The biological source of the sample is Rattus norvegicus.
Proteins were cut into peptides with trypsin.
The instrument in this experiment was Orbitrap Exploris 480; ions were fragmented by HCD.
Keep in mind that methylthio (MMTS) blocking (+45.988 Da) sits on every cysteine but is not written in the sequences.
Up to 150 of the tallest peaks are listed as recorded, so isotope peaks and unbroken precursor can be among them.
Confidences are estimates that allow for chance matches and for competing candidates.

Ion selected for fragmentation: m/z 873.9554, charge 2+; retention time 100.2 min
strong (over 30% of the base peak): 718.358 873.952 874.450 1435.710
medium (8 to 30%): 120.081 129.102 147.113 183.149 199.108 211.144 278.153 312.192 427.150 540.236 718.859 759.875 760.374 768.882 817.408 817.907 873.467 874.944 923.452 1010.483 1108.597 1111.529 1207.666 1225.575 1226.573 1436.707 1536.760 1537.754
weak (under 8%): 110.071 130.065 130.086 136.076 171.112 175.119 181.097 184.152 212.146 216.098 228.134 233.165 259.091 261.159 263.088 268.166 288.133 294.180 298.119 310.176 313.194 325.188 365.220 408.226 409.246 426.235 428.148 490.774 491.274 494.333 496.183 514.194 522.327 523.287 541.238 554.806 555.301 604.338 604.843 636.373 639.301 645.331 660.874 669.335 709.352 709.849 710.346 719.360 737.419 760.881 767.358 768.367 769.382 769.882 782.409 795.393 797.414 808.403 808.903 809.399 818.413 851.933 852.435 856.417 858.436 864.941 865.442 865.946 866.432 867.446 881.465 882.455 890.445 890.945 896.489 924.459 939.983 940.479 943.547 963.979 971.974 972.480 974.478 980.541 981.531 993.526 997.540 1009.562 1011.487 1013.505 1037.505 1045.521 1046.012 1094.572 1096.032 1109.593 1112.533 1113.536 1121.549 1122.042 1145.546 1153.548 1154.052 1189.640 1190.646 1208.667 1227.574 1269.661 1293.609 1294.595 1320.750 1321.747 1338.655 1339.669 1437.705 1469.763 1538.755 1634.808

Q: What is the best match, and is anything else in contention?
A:
1. IPTPLNTSGVQVICMK (0.99)

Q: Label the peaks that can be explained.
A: 147.113: y(1) | 278.153: y(2) | 427.150: y(3) | 540.236: y(4) | 639.301: y(5) | 767.358: y(6) | 866.432: y(7) | 923.452: y(8) | 1010.483: y(9) | 1111.529: y(10) | 1225.575: y(11) | 1338.655: y(12) | 1435.710: y(13) | 718.358: y(13)^2+ | 1536.760: y(14) | 768.882: y(14)^2+ | 817.408: y(15)^2+ | 211.144: b(2) | 312.192: b(3) | 409.246: b(4) | 522.327: b(5) | 636.373: b(6) | 737.419: b(7) | 881.465: b(9) | 980.541: b(10) | 1108.597: b(11) | 1207.666: b(12) | 1320.750: b(13) | 129.102: y(1)-H2O | 130.086: y(1)-NH3 | 709.352: y(13)-H2O^2+ | 709.849: y(13)-NH3^2+ | 759.875: y(14)-H2O^2+ | 808.403: y(15)-H2O^2+ | 294.180: b(3)-H2O | 1190.646: b(12)-NH3 | 183.149: a(2) | 494.333: a(5) | 864.941: parent-H2O^2+ | 873.952: parent^2+ | 171.112: internal-PT-CO | 181.097: internal-PT-H2O | 199.108: internal-PT | 216.098: internal-NT | 228.134: internal-LN | 263.088: internal-IC | 325.188: internal-PLN | 426.235: internal-TPLN | 523.287: internal-PTPLN | 184.152: a(2) isotope | 212.146: b(2) isotope | 313.194: b(3) isotope | 541.238: y(4) isotope | 710.346: y(13)-NH3^2+ isotope | 718.859: y(13)^2+ isotope | 719.360: y(13)^2+ 2nd isotope | 760.374: y(14)-H2O^2+ isotope | 760.881: y(14)-H2O^2+ 2nd isotope | 768.367: y(6) isotope | 769.382: y(14)^2+ isotope | 769.882: y(14)^2+ 2nd isotope | 808.903: y(15)-H2O^2+ isotope | 809.399: y(15)-H2O^2+ 2nd isotope | 817.907: y(15)^2+ isotope | 818.413: y(15)^2+ 2nd isotope | 865.442: parent-H2O^2+ isotope | 865.946: parent-H2O^2+ 2nd isotope | 874.450: parent^2+ isotope | 924.459: y(8) isotope | 1011.487: y(9) isotope | 1109.593: b(11) isotope | 1112.533: y(10) isotope | 1113.536: y(10) 2nd isotope | 1208.667: b(12) isotope | 1226.573: y(11) isotope | 1227.574: y(11) 2nd isotope | 1321.747: b(13) isotope | 1339.669: y(12) isotope | 1436.707: y(13) isotope | 1437.705: y(13) 2nd isotope | 1537.754: y(14) isotope | 1538.755: y(14) 2nd isotope